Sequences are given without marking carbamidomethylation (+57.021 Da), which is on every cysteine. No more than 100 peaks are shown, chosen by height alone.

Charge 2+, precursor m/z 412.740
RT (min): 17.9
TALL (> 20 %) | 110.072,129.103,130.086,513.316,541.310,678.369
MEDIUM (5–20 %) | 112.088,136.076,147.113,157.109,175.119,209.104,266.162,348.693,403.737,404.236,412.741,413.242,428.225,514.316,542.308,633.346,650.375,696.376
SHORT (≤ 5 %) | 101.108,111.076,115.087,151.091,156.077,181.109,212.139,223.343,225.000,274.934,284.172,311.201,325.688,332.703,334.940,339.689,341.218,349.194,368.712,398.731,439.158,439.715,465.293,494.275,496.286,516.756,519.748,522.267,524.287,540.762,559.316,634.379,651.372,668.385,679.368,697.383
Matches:
  RPSSLHK - strong, 90%
Chemical formula: C35H61N13O10
Share of listed intensity explained: 76%
Bonds covered: 3 of 6
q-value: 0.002
Ions assigned: [(101.108, "imm. K"), (110.072, "imm. H"), (111.076, "imm. H 13C"), (112.088, "imm. R-NH3"), (129.103, "y1-H2O"), (130.086, "y1-NH3"), (147.113, "y1"), (266.162, "y2-H2O"), (284.172, "y2"), (325.688, "y6-H2O++"), (339.689, "b6++"), (403.737, "p-H2O++"), (404.236, "p-H2O++ 13C"), (412.741, "p++"), (413.242, "p++ 13C"), (428.225, "b4"), (513.316, "a5"), (514.316, "a5 13C"), (522.267, "int PSSLH"), (524.287, "b5-NH3"), (541.310, "b5"), (542.308, "b5 13C"), (650.375, "a6"), (651.372, "a6 13C"), (678.369, "b6"), (679.368, "b6 13C")]

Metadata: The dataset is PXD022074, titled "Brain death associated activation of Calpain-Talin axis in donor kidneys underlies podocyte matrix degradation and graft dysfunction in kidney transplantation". Organism: Homo sapiens. Recorded for this sample: run type: fraction series; material: kidney cortex biopsy, pooled; fraction: gel slice 05. The proteins were cleaved with trypsin. Instrument = Q Exactive HF.